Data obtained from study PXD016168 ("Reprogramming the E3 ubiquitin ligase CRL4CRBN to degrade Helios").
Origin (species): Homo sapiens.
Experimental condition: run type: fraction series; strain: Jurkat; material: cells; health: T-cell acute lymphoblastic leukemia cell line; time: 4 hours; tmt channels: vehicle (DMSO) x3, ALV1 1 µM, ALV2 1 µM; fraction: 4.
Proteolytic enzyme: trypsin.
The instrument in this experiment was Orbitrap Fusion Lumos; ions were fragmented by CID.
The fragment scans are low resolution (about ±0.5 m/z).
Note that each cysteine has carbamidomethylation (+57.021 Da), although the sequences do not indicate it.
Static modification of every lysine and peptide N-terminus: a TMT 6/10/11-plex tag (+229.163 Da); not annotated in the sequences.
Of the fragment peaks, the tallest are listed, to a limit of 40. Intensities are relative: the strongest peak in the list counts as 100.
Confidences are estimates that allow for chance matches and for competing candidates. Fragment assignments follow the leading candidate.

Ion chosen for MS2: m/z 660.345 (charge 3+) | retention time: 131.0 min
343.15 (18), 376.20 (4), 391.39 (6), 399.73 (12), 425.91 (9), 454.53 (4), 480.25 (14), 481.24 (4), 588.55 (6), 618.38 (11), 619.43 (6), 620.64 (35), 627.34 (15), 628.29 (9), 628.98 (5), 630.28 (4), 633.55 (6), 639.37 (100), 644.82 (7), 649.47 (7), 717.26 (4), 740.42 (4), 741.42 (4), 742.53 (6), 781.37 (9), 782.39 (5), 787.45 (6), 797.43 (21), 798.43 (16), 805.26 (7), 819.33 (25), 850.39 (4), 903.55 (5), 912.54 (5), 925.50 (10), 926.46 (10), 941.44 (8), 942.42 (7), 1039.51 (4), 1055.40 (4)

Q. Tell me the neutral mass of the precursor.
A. The expression (m/z − 1.00728) × 3 evaluates to 1978.013 Da.

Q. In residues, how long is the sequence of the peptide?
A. Residue count: 14.

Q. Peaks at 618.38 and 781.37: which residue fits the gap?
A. The interval measures 162.99 and matches tyrosine (Y), residue mass 163.06.

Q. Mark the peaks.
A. 343.15 [y3] | 480.25 [y4] | 481.24 [y4 M+1] | 618.38 [b3] | 620.64 [b8^2+] | 627.34 [y5] | 740.42 [y6] | 741.42 [b10-H2O^2+] | 781.37 [b4] | 782.39 [b4 M+1] | 797.43 [y7] | 819.33 [b11^2+] | 925.50 [y8] | 941.44 [b5]

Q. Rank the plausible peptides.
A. M[Oxidation]LQYCLQGLFHPAR
Confidence: 0.99